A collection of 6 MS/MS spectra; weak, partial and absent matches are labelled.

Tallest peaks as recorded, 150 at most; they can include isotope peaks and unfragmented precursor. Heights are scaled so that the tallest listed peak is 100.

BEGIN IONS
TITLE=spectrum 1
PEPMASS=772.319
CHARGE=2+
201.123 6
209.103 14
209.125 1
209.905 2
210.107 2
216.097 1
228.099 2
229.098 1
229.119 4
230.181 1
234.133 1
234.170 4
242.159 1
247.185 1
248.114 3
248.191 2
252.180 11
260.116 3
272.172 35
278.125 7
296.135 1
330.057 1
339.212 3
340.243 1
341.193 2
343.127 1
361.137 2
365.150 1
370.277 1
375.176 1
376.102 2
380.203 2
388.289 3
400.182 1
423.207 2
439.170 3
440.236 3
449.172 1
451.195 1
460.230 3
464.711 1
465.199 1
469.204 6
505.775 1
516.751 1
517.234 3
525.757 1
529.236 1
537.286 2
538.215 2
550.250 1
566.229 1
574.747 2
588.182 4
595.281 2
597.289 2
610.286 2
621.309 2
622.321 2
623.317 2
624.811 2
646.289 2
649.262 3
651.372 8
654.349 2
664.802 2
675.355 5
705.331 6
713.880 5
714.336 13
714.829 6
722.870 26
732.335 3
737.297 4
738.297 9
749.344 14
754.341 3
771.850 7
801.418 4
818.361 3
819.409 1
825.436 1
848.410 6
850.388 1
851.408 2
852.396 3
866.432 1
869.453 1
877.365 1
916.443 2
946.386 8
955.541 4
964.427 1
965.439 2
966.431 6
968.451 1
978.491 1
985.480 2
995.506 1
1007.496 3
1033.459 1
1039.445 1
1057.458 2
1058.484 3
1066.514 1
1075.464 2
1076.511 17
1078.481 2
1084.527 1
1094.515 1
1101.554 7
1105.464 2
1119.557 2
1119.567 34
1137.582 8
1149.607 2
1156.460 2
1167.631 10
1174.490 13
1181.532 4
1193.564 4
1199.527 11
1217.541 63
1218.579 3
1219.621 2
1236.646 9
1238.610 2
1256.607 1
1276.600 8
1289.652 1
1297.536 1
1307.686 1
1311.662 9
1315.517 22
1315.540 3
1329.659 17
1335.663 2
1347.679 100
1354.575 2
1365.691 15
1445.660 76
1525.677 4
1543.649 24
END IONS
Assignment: VEPSSQS[Phospho]PGRS[Phospho]PR (confidence 95%)
Mods: phosphorylation on S7 and phosphorylation on S11
Monoisotopic mass: 1542.6229 Da
Bond coverage: 6 of 12
Source protein: ELKS/Rab6-interacting/CAST family member 1 (ERC1, Q8IUD2)
Residues: 11-23
Protein's organism: Homo sapiens
Neutral mass: 1542.623 Da
Order taken from the database: V1-E2, P3-S4, S5-S7, P8-G9, P12-R13
Interpreted peaks: y_11-H3PO4 (1217.541), y_2 (272.172), y_11 (1315.517), y_6 (749.344), b_11-H3PO4 (1174.490), y_6-H3PO4 (651.372), a_2 (201.123), b_2 (229.119), y_7-H3PO4 (818.361), b_10-H3PO4 (1007.496), y_9-H3PO4^2+ (517.234), y_11-H2O^2+ (649.262), y_3 (439.170), b_6-H2O (610.286), y_3-H3PO4 (341.193), y_4 (595.281), b_10 (1105.464), y_9-H3PO4 (1033.459), y_9^2+ (566.229), y_6^2+ (375.176), internal PSSQ (400.182)

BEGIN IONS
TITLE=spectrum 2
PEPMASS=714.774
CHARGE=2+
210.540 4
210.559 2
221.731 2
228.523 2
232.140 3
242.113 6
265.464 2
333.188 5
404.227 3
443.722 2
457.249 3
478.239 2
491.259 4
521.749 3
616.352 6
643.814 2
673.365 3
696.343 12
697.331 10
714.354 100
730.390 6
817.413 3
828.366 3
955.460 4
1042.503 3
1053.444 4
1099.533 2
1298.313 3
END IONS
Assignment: ATSS[Phospho]SSGS[Phospho]LSATGR (confidence 35%) / ATS[Phospho]SSSGS[Phospho]LSATGR (confidence 25%) / ATSSS[Phospho]SGS[Phospho]LSATGR (confidence 20%) / AT[Phospho]SSSSGS[Phospho]LSATGR (confidence 10%)
Positional isomers that this scan does not fully resolve.
Source protein: Lamin-B2 (LMNB2, Q03252)
Residues: 417-430
Protein's organism: Homo sapiens
Neutral mass: 1427.533 Da
Interpreted peaks, assuming the first: y_8-H3PO4 (730.390), b_3-H2O (242.113), y_3 (333.188), y_5 (491.259), y_9-H3PO4 (817.413), y_7-H3PO4 (673.365), y_4 (404.227), y_8 (828.366), y_2 (232.140)

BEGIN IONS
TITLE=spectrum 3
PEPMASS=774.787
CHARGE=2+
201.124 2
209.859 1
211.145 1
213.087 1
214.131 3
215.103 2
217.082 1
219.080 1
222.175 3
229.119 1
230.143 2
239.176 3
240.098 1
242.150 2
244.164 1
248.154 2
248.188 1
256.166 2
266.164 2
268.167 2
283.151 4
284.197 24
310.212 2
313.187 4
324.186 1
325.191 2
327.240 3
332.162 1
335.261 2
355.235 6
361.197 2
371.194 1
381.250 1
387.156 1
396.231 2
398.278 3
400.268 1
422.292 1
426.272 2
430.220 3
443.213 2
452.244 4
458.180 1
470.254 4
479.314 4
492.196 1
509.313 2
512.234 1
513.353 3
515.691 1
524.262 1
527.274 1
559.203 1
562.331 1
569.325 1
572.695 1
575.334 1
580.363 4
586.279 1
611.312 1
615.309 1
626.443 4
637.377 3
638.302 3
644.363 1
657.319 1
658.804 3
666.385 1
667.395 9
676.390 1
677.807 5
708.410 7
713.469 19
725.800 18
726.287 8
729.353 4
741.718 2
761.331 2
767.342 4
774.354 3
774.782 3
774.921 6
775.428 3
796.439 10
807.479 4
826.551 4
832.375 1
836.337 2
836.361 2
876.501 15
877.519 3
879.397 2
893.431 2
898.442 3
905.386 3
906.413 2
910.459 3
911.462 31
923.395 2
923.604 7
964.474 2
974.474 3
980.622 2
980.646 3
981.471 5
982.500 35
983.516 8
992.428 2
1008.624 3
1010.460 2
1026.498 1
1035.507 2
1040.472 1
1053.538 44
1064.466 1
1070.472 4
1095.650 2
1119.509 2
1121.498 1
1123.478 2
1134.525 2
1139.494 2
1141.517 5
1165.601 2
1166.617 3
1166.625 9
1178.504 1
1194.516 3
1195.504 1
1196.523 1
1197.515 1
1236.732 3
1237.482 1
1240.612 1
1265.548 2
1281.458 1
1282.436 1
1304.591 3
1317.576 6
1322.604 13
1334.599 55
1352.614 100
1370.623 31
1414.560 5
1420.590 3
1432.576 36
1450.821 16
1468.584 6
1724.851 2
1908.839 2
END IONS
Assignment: RGS[Phospho]FSS[Phospho]ENYWR (confidence 75%) / RGS[Phospho]FS[Phospho]SENYWR (confidence 15%)
Positional isomers that this scan does not fully resolve.
Source protein: RNA demethylase ALKBH5 (ALKBH5, Q6P6C2)
Residues: 359-369
Protein's organism: Homo sapiens
Neutral mass: 1547.559 Da
Interpreted peaks, assuming the first: precursor-H3PO4^2+ (725.800), y_5 (767.342), y_8-H3PO4 (1070.472), b_3-H3PO4 (283.151), b_2 (214.131), y_4 (638.302), b_4-H3PO4 (430.220), precursor^2+ (774.782), y_6-H3PO4 (836.361), y_7-H3PO4 (923.395), y_2 (361.197), y_3 (524.262), y_9-H3PO4 (1237.482)

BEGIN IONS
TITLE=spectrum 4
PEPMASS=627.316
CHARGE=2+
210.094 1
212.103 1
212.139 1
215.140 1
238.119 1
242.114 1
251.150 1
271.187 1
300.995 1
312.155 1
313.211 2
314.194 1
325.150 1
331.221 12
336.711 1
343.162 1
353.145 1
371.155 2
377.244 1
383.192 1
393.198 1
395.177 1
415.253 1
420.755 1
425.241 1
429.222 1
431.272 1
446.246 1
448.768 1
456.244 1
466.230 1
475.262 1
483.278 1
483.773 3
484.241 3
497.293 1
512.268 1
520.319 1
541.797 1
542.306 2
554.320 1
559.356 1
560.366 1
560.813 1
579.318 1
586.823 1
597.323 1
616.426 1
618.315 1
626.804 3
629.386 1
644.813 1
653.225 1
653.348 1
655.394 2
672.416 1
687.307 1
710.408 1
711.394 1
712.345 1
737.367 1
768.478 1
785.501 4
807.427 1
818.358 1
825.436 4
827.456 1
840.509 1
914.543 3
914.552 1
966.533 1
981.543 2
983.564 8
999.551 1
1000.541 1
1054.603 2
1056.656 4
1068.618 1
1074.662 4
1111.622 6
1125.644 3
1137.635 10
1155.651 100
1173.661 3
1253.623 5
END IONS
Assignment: TAS[Phospho]ELLLDRR (confidence 90%) / T[Phospho]ASELLLDRR (confidence 10%)
Positional isomers that this scan does not fully resolve.
Mods: phosphorylation on S3
Monoisotopic mass: 1252.6177 Da
Bond coverage: 5 of 9
Source protein: Piezo-type mechanosensitive ion channel component 1 (PIEZO1, Q92508)
Residues: 1644-1653
Protein's organism: Homo sapiens
Neutral mass: 1252.617 Da
Order taken from the database: T1-S3
Interpreted peaks, assuming the first: y_2 (331.221), y_8-H3PO4 (983.564), precursor (1253.623), y_6 (785.501), b_8-H3PO4 (825.436), y_7 (914.543), b_5-H3PO4 (484.241), b_9-H3PO4 (981.543), y_4-NH3 (542.306), y_5-NH3 (655.394), y_2-H2O (313.211), y_9-H3PO4 (1054.603), b_4-H3PO4 (371.155), b_6-H3PO4 (597.323), b_3-H3PO4 (242.114), y_3-NH3 (429.222), y_6-NH3 (768.478), y_7-H2O^2+ (448.768), y_5 (672.416), y_2-NH3 (314.194), y_3 (446.246), precursor-H2O^2+ (618.315), b_7-H3PO4 (710.408), y_5^2+ (336.711)

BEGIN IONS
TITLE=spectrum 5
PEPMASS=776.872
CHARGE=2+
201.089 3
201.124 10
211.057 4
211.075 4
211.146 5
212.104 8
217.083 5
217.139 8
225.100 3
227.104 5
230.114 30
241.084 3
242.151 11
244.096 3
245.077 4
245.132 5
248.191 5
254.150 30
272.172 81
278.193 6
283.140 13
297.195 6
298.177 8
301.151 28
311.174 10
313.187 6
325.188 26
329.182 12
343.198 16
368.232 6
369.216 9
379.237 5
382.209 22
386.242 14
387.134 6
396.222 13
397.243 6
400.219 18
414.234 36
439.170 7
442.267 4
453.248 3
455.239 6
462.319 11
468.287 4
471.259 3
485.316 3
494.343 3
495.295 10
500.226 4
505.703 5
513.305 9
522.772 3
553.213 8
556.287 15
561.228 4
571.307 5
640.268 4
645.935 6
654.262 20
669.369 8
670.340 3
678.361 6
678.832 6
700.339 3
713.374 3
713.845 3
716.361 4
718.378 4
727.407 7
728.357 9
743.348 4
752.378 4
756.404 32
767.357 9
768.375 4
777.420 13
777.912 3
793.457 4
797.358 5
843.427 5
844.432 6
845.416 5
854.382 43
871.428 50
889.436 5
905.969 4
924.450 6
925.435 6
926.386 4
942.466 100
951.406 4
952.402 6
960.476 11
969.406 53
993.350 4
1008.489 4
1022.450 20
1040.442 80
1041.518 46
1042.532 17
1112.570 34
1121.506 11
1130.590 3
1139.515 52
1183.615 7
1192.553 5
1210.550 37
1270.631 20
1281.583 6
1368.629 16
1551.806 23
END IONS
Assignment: ALSAAVADSLTNS[Phospho]PR (confidence 99%)
Mods: phosphorylation on S13
Monoisotopic mass: 1551.7294 Da
Bond coverage: 10 of 14
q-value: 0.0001
Source protein: Genetic suppressor element 1 (GSE1, Q14687)
Residues: 897-911
Protein's organism: Homo sapiens
Neutral mass: 1551.729 Da
Order taken from the database: A1-L2, S3-A4, S9-L10, P14-R15
Interpreted peaks: y_9-H3PO4 (942.466), y_2 (272.172), y_9 (1040.442), y_8 (969.406), y_10 (1139.515), y_8-H3PO4 (871.428), y_7 (854.382), y_11 (1210.550), b_5 (414.234), y_11-H3PO4 (1112.570), y_7-H3PO4 (756.404), internal SAA (230.114), b_3-H2O (254.150), b_4-H2O (325.188), y_13-H3PO4 (1270.631), y_5 (654.262), y_13 (1368.629), b_4 (343.198), y_5-H3PO4 (556.287), a_5 (386.242), b_5-H2O (396.222), internal LTN (329.182), internal AAV (242.151), y_10-H2O (1121.506), b_6-H2O (495.295), internal LTN-H2O (311.174), internal LS (201.124), b_6 (513.305), internal SAA-H2O (212.104), y_4 (553.213), y_6-H3PO4 (669.369), y_3 (439.170), y_4-H3PO4 (455.239), b_13 (1281.583), internal AAVA (313.187), y_8-H2O (951.406)

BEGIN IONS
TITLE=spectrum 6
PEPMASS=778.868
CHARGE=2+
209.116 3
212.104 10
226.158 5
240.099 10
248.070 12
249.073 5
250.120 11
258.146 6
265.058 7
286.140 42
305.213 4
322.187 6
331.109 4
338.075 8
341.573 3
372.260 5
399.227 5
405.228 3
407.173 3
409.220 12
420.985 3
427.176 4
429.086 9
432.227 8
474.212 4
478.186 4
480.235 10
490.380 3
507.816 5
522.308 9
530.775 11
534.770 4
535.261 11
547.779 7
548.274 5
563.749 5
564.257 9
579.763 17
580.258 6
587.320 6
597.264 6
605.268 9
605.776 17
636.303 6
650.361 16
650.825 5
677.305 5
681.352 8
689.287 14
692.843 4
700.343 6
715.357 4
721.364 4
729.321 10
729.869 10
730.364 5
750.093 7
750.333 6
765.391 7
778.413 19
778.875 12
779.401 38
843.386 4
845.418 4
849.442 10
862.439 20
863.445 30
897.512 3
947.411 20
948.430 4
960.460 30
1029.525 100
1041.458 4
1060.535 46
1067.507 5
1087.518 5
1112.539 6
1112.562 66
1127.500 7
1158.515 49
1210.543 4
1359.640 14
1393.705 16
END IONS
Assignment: GDILPNPC[Carbamidomethyl]HT[Phospho]PKK (confidence 90%)
Mods: carbamidomethylation on C8 and phosphorylation on T10
Monoisotopic mass: 1555.7218 Da
Bond coverage: 5 of 12
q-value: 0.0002
Source protein: Protein phosphatase Slingshot homolog 2 (SSH2, Q76I76)
Residues: 770-782
Protein's organism: Homo sapiens
Neutral mass: 1555.721 Da
Order taken from the database: G1-D2, P5-N6, P7-T10, P11-K13
Interpreted peaks: y_9 (1158.515), y_9-H3PO4 (1060.535), b_3 (286.140), y_7 (947.411), y_9^2+ (579.763), y_4-H2O (535.261), y_9-H3PO4^2+ (530.775), precursor-H3PO4^2+ (729.869), y_7-H3PO4 (849.442), y_10^2+ (636.303), a_3 (258.146), y_10-H3PO4^2+ (587.320), b_4 (399.227), y_3 (372.260), precursor-H3PO4^2+ iso1 (730.364), y_11^2+ (692.843), y_7^2+ (474.212)

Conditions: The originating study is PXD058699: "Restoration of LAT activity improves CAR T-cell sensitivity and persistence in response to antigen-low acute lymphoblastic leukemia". Organism(s): Homo sapiens. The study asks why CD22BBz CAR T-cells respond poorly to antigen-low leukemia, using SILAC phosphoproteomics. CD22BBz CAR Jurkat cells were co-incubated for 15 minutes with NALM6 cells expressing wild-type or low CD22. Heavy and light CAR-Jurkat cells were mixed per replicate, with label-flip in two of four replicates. For digestion, trypsin was used. Instrument used: Q Exactive HF-X. The software merged each recognised isotope cluster into one peak at charge 1.